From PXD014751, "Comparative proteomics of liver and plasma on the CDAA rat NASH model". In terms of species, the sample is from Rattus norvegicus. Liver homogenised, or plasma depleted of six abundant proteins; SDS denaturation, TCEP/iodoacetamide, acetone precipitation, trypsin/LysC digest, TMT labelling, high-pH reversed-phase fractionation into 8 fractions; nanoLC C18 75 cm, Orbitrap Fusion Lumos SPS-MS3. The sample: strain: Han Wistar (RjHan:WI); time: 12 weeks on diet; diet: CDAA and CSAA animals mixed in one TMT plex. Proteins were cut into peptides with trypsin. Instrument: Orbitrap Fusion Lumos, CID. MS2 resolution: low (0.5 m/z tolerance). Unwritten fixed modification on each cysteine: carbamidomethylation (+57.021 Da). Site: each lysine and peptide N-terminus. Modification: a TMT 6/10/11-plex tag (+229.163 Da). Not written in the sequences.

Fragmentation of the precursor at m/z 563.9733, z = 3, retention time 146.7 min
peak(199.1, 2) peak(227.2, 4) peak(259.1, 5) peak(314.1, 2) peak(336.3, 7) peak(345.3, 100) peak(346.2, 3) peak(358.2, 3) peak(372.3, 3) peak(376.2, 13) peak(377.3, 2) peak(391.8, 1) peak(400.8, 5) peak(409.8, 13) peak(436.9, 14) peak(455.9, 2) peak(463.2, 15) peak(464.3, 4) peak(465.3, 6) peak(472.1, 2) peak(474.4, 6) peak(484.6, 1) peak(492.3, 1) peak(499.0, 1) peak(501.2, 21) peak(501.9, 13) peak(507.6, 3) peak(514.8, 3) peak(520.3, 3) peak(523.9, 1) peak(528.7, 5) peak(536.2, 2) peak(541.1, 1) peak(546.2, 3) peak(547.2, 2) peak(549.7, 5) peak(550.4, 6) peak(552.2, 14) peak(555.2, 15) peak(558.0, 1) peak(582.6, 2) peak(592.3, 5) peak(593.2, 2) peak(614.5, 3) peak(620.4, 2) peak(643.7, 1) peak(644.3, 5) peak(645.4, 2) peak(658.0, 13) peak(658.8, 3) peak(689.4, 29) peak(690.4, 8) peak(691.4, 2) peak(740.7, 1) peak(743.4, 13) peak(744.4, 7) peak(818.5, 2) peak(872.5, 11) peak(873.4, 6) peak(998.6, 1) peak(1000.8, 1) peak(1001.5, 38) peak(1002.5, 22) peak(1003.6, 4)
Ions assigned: 376.2 y1 | 463.2 y2 | 592.3 y3 | 689.4 y4 | 818.5 y5 | 409.8 y5 2+ | 474.4 y6 2+ | 644.3 b3 | 743.4 b4 | 872.5 b5 | 436.9 b5 2+ | 1001.5 b6 | 501.2 b6 2+ | 549.7 b7 2+ | 614.5 b8 2+ | 658.0 b9 2+ | 514.8 y7-H2O 2+ | 345.3 b1 or y4 2+ | 377.3 y1 13C | 464.3 y2 13C | 593.2 y3 13C | 645.4 b3 13C | 690.4 y4 13C | 744.4 b4 13C | 873.4 b5 13C | 1002.5 b6 13C
Candidate peptides:
#1 DIWVEEPESK (0.99)
Modified residues: only the fixed ones
Molecular formula: C71[13C]8H122N14[15N]2O24
Share of listed intensity explained: 73%
Backbone bonds with an ion: 7 of 9
Source protein: Amine oxidase [flavin-containing] A (Maoa, P21396)
Protein positions: 470-479
Species: Rattus norvegicus
Neutral mass: 1688.898 Da
Order taken from the database: D1-W3